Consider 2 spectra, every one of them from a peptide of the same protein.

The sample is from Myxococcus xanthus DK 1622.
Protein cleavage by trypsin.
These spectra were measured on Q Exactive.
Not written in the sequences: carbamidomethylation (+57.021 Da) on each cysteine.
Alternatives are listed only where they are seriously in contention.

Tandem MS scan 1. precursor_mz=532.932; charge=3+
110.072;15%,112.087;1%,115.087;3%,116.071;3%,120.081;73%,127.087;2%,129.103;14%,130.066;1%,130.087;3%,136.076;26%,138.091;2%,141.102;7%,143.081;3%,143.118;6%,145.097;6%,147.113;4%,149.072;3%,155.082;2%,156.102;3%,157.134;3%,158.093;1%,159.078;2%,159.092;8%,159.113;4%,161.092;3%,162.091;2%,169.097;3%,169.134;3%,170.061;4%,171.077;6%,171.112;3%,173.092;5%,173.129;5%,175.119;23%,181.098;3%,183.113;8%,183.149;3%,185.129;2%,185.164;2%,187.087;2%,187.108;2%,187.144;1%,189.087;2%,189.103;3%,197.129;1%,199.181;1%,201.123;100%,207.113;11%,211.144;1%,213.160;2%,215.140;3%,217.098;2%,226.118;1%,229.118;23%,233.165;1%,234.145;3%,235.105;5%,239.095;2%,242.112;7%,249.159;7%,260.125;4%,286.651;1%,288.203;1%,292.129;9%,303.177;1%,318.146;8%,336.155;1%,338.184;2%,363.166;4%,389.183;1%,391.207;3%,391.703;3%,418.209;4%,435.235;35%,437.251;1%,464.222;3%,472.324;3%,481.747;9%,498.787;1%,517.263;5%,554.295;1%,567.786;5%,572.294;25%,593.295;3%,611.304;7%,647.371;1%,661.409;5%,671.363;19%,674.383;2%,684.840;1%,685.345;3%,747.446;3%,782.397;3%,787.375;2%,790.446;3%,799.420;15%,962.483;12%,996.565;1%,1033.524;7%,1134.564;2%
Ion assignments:
mz,ion
110.072,Imm-H
112.087,Imm-R-17
120.081,Imm-F
136.076,Imm-Y
145.097,int TA-28
155.082,int TA-18
158.093,y1-17
161.092,int ST-28
171.077,int ST-18
173.092,int TA
175.119,y1
189.087,int ST
201.123,a2
229.118,b2
242.112,int STA-18
260.125,int STA
286.651,y4^2
292.129,int YQ
318.146,int FST-18
336.155,int FST
338.184,y2
363.166,int AYQ
391.703,y6-17^2
418.209,y3-17
435.235,y3
481.747,y7^2
517.263,y8^2
567.786,y9^2
572.294,y4
611.304,y10^2
671.363,y5
684.840,y11^2
782.397,y6-17
799.420,y6
962.483,y7
1033.524,y8
1134.564,y9
Assignment: DLFSTAYQVHPYR (99%)

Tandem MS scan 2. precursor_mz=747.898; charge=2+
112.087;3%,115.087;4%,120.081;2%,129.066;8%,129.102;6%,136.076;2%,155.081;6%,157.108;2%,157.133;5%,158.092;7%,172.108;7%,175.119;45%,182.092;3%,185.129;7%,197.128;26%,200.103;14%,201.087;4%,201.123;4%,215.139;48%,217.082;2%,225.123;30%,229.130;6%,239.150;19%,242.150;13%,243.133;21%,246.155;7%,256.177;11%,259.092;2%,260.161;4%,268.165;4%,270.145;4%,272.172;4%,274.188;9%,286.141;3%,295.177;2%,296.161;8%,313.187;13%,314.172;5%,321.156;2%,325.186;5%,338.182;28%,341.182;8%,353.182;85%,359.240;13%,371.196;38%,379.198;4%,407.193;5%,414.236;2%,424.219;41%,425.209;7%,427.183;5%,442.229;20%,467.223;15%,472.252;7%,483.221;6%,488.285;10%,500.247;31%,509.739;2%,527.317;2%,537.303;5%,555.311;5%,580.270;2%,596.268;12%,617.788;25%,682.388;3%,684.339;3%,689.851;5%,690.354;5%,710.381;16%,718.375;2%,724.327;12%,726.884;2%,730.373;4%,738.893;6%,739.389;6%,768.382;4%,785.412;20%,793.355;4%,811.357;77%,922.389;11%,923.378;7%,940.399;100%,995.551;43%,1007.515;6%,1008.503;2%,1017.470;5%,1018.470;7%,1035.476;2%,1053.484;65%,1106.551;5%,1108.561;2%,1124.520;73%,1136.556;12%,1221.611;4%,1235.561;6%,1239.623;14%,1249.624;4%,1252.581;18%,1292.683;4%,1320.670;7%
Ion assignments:
mz,ion
112.087,Imm-R-17
157.108,y1-18
158.092,y1-17
175.119,y1
229.130,y2-17
239.150,b2-17
246.155,y2
256.177,b2
296.161,int ELA-18
314.172,int ELA
359.240,y3
427.183,int PAEE
472.252,a4
483.221,b4-17
488.285,y4
500.247,b4
580.270,b5-17
682.388,a6
689.851,y12-17^2
690.354,y12-17^2 M+1
710.381,b6
738.893,precursor-18^2
739.389,precursor-17^2
768.382,y7-17
785.412,y7
995.551,y9
1007.515,b9
1108.561,a10
1136.556,b10
1221.611,y11-18
1239.623,y11
1292.683,a12
1320.670,b12
Assignment: VRDEPIPAEELAR (99%)
Another precursor seems to contribute: ELQALESQEEYR/2 at m/z 747.86, with b2 243.133, y2 338.182, b4 442.229, y3 467.223, b5 555.311, y4 596.268, y5 724.327, y6 811.357, y7 940.399, y8 1053.484, y9 1124.520, y10 1252.581

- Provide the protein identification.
  Peptidase, M16 (Pitrilysin) family (MXAN_1141, Q1DD72).

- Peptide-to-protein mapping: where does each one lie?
  DLFSTAYQVHPYR (208-220), VRDEPIPAEELAR (851-863).

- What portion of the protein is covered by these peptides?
  That is 26 of 934 residues, so 3%.